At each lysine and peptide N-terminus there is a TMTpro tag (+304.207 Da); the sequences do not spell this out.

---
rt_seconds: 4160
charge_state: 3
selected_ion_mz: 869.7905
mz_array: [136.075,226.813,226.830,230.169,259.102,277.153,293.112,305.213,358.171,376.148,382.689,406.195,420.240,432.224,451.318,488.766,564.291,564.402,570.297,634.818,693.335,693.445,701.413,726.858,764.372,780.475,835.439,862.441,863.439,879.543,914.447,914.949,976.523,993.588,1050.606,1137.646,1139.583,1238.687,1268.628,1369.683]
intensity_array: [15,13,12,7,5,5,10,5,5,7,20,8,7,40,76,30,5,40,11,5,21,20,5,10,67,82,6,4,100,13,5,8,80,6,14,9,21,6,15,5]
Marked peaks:
m/z 451.32: y1
m/z 564.40: y2
m/z 693.45: y3
m/z 780.48: y4
m/z 879.54: y5
m/z 993.59: y6
m/z 1050.61: y7
m/z 1137.65: y8
m/z 1238.69: y9
m/z 420.24: b1
m/z 564.29: b3
m/z 693.34: b4
m/z 764.37: b5
m/z 863.44: b6
m/z 976.52: b7
m/z 1139.58: b8
m/z 1268.63: b9
m/z 1369.68: b10
m/z 835.44: a6
m/z 259.10: int SGN
m/z 277.15: int LY
m/z 293.11: int YE
m/z 358.17: int SGNV
m/z 406.20: int LYE
m/z 136.08: immonium Y
m/z 305.21: tag ion
Proposed sequence: DGSEAVLYETTSGNVSEIK
Estimated confidence: 0.99
PTMs: only the fixed ones
Elemental formula: C100[13C]14H185N23[15N]4O41
Mass error: -2.9 ppm
Share of listed intensity explained: 79%
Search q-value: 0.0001
Protein: Chalcone isomerase domain-containing protein (Bd1761, Q6MM80)
Position in protein: 182-200
Residues the ladder does not order: G2-S3

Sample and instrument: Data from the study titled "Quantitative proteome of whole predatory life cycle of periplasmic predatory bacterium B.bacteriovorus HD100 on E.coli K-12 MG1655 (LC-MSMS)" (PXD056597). Taxon: Bdellovibrio bacteriovorus HD100. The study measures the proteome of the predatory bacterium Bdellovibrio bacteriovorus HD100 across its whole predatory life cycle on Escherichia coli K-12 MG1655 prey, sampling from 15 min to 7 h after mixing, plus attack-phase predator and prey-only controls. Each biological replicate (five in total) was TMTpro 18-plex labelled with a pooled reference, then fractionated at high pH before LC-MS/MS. Sample details: strain: HD100 and K-12 MG1655; material: cell pellet; genotype: wild type; medium: Ca/HEPES buffer. The peptides come from proteins digested with trypsin. Spectra were acquired on Orbitrap Fusion Lumos.